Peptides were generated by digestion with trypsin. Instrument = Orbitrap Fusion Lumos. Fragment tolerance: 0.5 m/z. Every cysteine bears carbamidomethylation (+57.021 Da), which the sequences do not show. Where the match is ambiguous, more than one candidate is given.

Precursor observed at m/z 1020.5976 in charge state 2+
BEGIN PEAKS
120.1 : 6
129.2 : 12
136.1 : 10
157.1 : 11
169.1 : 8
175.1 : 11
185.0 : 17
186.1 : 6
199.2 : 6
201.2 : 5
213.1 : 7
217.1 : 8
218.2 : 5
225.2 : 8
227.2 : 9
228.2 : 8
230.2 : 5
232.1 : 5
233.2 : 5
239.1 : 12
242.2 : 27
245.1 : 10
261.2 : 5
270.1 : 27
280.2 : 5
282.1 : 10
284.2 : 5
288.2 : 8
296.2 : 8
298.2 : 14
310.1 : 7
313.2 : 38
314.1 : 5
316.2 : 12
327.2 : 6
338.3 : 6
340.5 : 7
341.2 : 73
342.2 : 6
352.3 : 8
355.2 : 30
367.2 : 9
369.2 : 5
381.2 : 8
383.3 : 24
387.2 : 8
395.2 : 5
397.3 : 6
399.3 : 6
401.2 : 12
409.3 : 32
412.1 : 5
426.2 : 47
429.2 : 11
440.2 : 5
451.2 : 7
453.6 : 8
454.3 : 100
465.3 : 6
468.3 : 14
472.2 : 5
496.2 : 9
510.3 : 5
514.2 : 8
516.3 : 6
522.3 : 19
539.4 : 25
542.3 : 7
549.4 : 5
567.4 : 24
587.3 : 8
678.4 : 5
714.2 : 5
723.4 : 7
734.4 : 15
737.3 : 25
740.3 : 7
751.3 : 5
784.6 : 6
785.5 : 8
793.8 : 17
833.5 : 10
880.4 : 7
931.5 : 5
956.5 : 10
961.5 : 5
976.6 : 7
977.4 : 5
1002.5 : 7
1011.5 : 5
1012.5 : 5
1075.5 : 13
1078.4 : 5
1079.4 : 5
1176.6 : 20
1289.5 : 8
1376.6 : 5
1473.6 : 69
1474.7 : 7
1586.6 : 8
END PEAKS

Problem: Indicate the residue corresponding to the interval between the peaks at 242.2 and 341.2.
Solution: The distance between the peaks is 99.0, which fits the residue mass of valine (V), 99.1.

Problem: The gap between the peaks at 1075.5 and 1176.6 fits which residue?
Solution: Gap of 101.1 observed, consistent with residue mass 101.0 for threonine (T).

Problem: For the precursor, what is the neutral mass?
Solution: From (m/z − 1.00728) × 2 we get 2039.181 Da.

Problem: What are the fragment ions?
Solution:
Imm-F: 120.1
a2 or y1-H2O: 157.1
y1: 175.1
b2: 185.0
b3: 242.2
y2-H2O: 270.1
y2: 288.2
a4: 313.2
b4: 341.2
y3-H2O: 369.2
y3: 387.2
a5: 426.2
b5: 454.3
y4: 516.3
a6: 539.4
b6-H2O: 549.4
b6: 567.4
y5: 587.3
a8: 723.4
y6: 734.4
y13 2+: 737.3
b8: 751.3
y14 2+: 793.8
y7: 833.5
y8: 961.5
y9: 1075.5
y10: 1176.6
y13: 1473.6
y13 isotope: 1474.7

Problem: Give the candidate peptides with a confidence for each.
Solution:
* AIGVLLPSLTNQVFAEVLR (99%)

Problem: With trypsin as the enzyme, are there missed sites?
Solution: No site was missed.

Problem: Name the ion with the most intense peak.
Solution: m/z 454.3 represents b5, namely the first 5 residues (AIGVL), charge 1+.